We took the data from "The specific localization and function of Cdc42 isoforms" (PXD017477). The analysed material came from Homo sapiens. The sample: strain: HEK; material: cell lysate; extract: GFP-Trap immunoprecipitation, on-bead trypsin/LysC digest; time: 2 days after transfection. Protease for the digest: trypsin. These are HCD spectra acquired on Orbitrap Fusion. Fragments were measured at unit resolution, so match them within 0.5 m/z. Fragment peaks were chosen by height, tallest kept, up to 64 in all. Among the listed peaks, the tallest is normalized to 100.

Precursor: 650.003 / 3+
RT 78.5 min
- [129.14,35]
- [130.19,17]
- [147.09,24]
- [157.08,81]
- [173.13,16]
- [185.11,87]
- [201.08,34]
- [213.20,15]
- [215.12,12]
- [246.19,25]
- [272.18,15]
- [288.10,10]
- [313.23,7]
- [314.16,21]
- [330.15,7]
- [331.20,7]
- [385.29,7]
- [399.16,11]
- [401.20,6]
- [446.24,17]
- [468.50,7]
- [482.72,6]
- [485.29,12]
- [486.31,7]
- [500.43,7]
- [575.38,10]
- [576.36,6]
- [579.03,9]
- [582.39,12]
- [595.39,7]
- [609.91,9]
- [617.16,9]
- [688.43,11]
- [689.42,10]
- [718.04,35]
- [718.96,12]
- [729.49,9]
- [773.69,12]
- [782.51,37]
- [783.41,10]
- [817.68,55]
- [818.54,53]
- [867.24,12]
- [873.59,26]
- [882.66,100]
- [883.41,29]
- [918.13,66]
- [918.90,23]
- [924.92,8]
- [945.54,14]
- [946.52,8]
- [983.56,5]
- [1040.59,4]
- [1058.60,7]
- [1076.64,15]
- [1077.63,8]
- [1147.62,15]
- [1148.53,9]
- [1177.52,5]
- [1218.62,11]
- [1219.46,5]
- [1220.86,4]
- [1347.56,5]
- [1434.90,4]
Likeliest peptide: LAEAESEAAMKEIESIVK, 0.99
Elemental formula: C83H142N20O31S; Explained intensity: 64%; Bonds covered: 15 of 17; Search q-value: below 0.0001; From protein: Iron-sulfur cluster co-chaperone protein HscB (HSCB, Q8IWL3); Species: Homo sapiens; Residues whose order the peaks leave open: K11-E12, S15-I16
Annotated peaks: 882.66 [y16^2], 185.11 [b2], 157.08 [a2], 918.13 [y17^2], 817.68 [y15^2 or y7], 782.51 [y14^2], 129.14 [y1-H2O], 718.04 [y13^2], 873.59 [y16-H2O^2], 246.19 [y2], 147.09 [y1], 314.16 [b3], 446.24 [y4], 1076.64 [y9], 1147.62 [y10], 945.54 [y8], 688.43 [y6], 1218.62 [y11], 288.10 [y5^2], 575.38 [y5], 609.91 [y11^2], 1148.53 [y10+i], 946.52 [y8+i], 1077.63 [y9+i], 385.29 [b4], 1058.60 [y9-H2O], 1347.56 [y12], 1219.46 [y11+i], 1434.90 [y13]